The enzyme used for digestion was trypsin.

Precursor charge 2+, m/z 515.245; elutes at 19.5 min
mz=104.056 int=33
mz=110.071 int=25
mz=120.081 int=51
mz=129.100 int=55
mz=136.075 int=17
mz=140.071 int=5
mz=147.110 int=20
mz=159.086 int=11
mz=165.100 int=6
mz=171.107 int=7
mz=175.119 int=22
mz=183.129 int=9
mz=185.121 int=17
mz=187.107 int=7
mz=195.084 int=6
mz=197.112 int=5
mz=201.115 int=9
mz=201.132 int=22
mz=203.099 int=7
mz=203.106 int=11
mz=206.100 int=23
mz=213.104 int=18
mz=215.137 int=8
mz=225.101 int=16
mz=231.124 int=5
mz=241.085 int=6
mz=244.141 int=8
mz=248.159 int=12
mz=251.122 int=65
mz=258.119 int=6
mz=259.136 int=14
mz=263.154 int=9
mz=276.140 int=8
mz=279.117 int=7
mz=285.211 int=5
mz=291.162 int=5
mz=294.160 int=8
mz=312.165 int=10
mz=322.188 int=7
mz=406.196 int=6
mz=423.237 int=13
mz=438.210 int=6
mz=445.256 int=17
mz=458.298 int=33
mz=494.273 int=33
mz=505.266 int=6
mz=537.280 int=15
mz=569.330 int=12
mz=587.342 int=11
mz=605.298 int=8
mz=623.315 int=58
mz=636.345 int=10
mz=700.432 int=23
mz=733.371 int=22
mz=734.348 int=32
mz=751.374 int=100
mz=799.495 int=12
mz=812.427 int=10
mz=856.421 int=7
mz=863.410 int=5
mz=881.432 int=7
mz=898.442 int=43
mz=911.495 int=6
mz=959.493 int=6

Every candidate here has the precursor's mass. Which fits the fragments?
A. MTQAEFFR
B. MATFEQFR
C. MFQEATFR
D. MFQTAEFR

Answer: C

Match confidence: 99%
Explained peaks:
175.119: y1
322.188: y2
423.237: y3
494.273: y4
623.315: y5
312.165: y5++
751.374: y6
898.442: y7
279.117: b2
733.371: y6-H2O
734.348: y6-NH3
251.122: a2
120.081: Imm-F